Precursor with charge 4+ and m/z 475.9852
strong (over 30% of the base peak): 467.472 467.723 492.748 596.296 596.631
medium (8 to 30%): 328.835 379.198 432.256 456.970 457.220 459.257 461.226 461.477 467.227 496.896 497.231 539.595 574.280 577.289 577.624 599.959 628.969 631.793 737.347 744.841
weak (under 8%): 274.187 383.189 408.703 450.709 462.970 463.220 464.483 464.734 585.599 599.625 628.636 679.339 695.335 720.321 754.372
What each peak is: 492.748 (y8^2+), 596.631 (y15^3+ M+1), 596.296 (y15^3+), 577.624 (y14^3+ M+1), 539.595 (y13^3+), 328.835 (y8^3+), 577.289 (y14^3+), 457.220 (b12^3+), 744.841 (y12^2+), 574.280 (y9^2+), 497.231 (y12^3+ M+1), 496.896 (y12^3+), 737.347 (b7-NH3), 631.793 (y10^2+), 383.189 (y9^3+), 274.187 (y2), 754.372 (b7), 450.709 (b8-NH3^2+), 679.339 (y5), 408.703 (y6^2+)
ID: NGLKPEDYPAHFEEVR 99%
Mods: none | Error: +0.1 ppm | Explained intensity: 59% | Cleavages seen: 11 of 15

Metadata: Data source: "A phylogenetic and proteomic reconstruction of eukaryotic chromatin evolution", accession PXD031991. The protein sample was treated with trypsin for digestion. Spectra were recorded on Orbitrap Fusion Lumos using CID fragmentation.